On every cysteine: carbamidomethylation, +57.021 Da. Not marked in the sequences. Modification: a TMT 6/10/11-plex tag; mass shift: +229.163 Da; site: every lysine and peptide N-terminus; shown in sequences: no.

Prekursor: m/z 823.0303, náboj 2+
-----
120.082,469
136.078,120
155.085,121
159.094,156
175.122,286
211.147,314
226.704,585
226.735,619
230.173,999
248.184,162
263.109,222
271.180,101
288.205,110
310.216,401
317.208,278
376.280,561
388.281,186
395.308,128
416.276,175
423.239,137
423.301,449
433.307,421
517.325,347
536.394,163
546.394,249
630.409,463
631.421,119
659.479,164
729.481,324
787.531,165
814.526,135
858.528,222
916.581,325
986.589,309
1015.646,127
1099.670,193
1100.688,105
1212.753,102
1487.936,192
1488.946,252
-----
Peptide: SVTLVEQLLGK, 99%
Mods: only the fixed ones; Chemical formula: C69[13C]8H135N15[15N]2O21; Calculated mass: 1644.0228 Da; Intensity explained: 54%; Bond coverage: 10 of 10; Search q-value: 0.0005; Measured neutral mass: 1644.046 Da; Peptide ends: one end was not made by the enzyme; Order not shown by the fragments: none
Annotated peaks: {"230.173": "cleaved tag", "376.280": "y1", "630.409": "b4", "433.307": "y2", "517.325": "b3", "916.581": "y6", "729.481": "b5", "986.589": "b7", "317.208": "b1", "546.394": "y3", "858.528": "b6", "1099.670": "b8", "388.281": "a2", "416.276": "b2", "787.531": "y5", "659.479": "y4", "814.526": "precursor-NH3 2+", "1015.646": "y7", "631.421": "b4 iso1", "1100.688": "b8 iso1", "1212.753": "b9"}

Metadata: Species sampled: Arabidopsis thaliana. Recorded for this sample: material: whole seedlings. Proteins were proteolysed with trypsin. For these measurements the instrument was Q Exactive and fragmentation was done by HCD.